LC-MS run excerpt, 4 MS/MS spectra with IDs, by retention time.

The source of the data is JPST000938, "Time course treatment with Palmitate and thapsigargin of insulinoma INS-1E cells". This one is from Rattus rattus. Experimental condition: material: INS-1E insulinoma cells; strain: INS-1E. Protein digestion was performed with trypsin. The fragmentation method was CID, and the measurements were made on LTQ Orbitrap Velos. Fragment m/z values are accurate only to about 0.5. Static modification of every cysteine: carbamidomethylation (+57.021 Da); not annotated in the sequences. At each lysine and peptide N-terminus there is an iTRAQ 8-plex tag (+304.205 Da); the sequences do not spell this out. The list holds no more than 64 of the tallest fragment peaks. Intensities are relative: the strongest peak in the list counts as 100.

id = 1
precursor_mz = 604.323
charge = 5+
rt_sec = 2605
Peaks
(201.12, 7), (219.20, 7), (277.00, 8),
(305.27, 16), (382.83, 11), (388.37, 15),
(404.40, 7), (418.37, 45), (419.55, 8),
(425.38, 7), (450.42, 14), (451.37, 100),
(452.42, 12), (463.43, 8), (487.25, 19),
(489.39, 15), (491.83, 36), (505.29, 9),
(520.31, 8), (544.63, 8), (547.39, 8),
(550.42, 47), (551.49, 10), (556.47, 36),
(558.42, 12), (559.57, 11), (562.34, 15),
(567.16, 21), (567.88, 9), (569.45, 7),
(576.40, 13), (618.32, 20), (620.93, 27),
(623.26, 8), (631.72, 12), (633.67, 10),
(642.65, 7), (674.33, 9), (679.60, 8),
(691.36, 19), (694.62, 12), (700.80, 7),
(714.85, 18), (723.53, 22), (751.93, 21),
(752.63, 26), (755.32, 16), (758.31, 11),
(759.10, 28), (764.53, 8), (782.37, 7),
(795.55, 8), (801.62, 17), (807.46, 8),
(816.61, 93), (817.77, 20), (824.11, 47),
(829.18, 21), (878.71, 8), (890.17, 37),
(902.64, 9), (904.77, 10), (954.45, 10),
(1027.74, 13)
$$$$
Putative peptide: LAEQAERYDEM(ox)VESM(diox)KK, highly likely
Bond coverage: 7 of 16
Measured neutral mass: 3016.579 Da
Peak annotations:
* 451.37 = y1
* 758.31 = y13^3
* 418.37 = b1
* 489.39 = b2
* 618.32 = b3
* 829.18 = b11^2
* 878.71 = b12^2
* 755.32 = b10^2 or y7^2
* 419.55 = b1+i
* 452.42 = y1+i

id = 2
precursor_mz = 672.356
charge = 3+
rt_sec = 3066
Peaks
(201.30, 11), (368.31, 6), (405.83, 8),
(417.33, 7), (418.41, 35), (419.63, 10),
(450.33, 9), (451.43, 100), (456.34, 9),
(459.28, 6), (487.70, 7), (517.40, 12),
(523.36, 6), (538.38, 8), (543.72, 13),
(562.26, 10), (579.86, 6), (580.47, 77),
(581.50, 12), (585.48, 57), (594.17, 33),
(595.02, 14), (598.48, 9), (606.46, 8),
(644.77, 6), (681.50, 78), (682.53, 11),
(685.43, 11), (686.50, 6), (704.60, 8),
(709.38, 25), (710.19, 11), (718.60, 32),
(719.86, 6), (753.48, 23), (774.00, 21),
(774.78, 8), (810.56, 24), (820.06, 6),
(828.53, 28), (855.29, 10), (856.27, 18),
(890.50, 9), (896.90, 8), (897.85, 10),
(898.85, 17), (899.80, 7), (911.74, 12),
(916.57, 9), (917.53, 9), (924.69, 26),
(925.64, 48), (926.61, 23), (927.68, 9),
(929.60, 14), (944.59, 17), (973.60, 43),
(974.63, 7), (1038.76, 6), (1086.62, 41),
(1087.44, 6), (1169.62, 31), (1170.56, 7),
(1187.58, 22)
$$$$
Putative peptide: W(diox)TEYGLTFTEK, highly likely
Bond coverage: 9 of 10
Measured neutral mass: 2014.046 Da
Peak annotations:
* 451.43 = y1
* 580.47 = y2
* 681.50 = y3
* 828.53 = y4
* 929.60 = y5
* 523.36 = b1
* 753.48 = b3
* 916.57 = b4
* 973.60 = b5
* 1086.62 = b6
* 543.72 = b6^2
* 1187.58 = b7
* 594.17 = b7^2
* 718.60 = b9^2
* 810.56 = y4-H2O
* 456.34 = y5-H2O^2
* 606.46 = b2-H2O
* 1169.62 = b7-H2O
* 585.48 = b7-H2O^2
* 709.38 = b9-H2O^2
* 774.00 = b10-H2O^2
* 581.50 = y2+i
* 682.53 = y3+i
* 974.63 = b5+i
* 1087.44 = b6+i
* 1170.56 = b7-H2O+i

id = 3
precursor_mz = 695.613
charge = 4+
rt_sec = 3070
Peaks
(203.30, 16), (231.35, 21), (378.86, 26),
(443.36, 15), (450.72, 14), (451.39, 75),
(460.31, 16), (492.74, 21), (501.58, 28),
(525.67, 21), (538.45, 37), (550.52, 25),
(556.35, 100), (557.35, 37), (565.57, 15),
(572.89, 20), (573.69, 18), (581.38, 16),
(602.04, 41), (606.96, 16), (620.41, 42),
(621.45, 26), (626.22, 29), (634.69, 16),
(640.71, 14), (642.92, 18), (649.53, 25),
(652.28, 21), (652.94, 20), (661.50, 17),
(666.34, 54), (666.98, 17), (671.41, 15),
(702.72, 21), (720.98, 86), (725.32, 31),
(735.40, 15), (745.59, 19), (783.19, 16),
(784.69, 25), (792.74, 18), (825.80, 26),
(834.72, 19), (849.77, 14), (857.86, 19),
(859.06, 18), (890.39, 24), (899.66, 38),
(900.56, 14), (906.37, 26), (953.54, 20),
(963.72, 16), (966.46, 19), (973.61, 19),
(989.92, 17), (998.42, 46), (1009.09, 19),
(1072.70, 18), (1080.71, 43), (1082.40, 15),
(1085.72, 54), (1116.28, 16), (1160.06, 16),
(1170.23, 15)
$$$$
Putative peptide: RIPLAEW(diox)ESRIEEVDAQM(ox)VR, highly likely
Bond coverage: 10 of 19
Measured neutral mass: 2778.423 Da
Peak annotations:
* 620.41 = y5
* 735.40 = y6
* 725.32 = y12^2
* 998.42 = y16^2
* 1160.06 = y19^2
* 231.35 = b1^2
* 671.41 = b3
* 784.69 = b4
* 492.74 = b6^2
* 602.04 = b7^2
* 973.61 = b13^2
* 649.53 = b13^3
* 1080.71 = b15^2
* 720.98 = b15^3
* 1116.28 = b16^2
* 556.35 = b2-H2O
* 666.34 = b8^2 or y16^3
* 557.35 = b2-H2O+i

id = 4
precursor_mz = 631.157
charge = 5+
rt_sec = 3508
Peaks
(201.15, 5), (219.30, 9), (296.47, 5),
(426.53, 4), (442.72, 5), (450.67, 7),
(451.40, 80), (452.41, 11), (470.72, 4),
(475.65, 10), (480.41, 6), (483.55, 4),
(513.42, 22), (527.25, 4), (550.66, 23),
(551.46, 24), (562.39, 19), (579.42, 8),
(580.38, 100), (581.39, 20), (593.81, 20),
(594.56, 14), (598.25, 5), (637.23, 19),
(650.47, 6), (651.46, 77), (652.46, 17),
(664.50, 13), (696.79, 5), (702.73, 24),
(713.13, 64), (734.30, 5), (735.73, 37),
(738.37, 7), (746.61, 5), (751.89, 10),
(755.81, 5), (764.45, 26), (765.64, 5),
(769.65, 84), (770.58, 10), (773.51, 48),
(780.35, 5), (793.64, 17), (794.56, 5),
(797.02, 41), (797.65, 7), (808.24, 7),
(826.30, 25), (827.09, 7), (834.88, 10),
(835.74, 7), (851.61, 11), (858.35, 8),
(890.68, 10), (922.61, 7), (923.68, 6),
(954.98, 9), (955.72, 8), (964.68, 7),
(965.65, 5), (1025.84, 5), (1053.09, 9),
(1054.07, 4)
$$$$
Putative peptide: AW(diox)RHPDEPVLLEEPVVLALAEK, highly likely
Bond coverage: 12 of 21
Measured neutral mass: 3150.749 Da
Peak annotations:
* 451.40 = y1
* 580.38 = y2
* 651.46 = y3
* 764.45 = y4
* 751.89 = y11^2
* 808.24 = y12^2
* 713.13 = b9^2
* 769.65 = b10^2
* 826.30 = b11^2
* 890.68 = b12^2
* 954.98 = b13^2
* 637.23 = b13^3
* 1053.09 = b15^2
* 702.73 = b15^3
* 735.73 = b16^3
* 773.51 = b17^3
* 797.02 = b18^3
* 834.88 = b19^3
* 858.35 = b20^3
* 562.39 = y2-H2O
* 746.61 = y4-H2O
* 452.41 = y1+i
* 581.39 = y2+i
* 652.46 = y3+i
* 765.64 = y4+i